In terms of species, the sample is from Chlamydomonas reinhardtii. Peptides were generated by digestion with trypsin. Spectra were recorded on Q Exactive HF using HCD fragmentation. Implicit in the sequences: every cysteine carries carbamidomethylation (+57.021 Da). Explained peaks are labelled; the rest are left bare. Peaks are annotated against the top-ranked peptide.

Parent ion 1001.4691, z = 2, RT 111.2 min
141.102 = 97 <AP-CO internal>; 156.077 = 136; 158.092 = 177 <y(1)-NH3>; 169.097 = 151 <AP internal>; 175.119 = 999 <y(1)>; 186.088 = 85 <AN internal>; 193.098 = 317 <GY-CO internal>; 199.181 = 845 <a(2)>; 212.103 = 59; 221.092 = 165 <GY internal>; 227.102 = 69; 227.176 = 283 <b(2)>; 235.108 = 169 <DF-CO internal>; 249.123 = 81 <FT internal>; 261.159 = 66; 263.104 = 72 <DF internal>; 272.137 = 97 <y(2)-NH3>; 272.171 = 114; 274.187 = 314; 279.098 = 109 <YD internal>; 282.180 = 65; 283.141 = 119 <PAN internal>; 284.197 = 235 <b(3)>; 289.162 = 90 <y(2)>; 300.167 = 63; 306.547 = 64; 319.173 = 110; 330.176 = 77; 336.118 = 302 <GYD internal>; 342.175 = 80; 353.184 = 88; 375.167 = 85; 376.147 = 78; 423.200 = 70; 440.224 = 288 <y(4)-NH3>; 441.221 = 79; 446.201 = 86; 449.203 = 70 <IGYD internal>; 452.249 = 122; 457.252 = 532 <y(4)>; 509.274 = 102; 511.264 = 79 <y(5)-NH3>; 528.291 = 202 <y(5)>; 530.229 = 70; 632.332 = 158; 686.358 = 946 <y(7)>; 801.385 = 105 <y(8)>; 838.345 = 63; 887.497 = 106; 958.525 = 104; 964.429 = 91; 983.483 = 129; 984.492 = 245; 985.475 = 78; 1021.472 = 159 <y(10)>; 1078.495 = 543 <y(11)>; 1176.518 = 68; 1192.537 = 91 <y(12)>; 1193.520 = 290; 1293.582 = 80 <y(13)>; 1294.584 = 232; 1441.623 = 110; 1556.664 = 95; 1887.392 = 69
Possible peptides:
1. LIGYDFTNGGYDGTAPANR	0.99
Modifications: none
Monoisotopic mass: 2000.9228 Da
Precursor error: +0.4 ppm
Cleavages seen: 12 of 18
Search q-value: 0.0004
Source protein: Flagellar associated protein (CHLRE_12g487700v5, A0A2K3D2B3)
Species: Chlamydomonas reinhardtii
Measured neutral mass: 2000.924 Da
Residues the ladder does not order: Y4-F6, G10-Y11, G13-T14, P16-A17